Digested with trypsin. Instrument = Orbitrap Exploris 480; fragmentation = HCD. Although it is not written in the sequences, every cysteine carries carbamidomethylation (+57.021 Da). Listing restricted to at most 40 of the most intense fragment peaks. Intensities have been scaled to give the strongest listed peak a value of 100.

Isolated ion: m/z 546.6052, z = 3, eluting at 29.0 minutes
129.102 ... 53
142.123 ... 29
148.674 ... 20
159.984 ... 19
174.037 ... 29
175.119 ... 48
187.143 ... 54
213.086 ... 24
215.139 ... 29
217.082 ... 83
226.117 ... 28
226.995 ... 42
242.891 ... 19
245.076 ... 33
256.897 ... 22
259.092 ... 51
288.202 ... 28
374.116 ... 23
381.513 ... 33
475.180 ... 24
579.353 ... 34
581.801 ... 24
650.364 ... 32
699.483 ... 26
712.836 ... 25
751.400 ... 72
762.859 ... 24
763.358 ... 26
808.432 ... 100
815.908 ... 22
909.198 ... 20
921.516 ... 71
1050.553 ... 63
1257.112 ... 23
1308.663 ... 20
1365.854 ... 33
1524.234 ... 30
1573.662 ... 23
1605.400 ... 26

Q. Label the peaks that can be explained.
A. 175.119 [y1], 187.143 [a2], 215.139 [b2], 288.202 [y2], 374.116 [DEE internal], 579.353 [y4], 581.801 [y9-NH3 2+], 762.859 [y12 2+], 763.358 [y12 2+ isotope], 808.432 [y6], 921.516 [y7], 1050.553 [y8], 1308.663 [y10]

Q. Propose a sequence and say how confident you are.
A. ITDEEELNDYKLR
Estimated confidence: 99%

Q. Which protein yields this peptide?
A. Crooked neck-like protein 1 (CRNKL1, Q9BZJ0), residues 214 to 226.

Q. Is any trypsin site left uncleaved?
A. missed=1; after K11.

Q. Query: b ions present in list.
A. b2.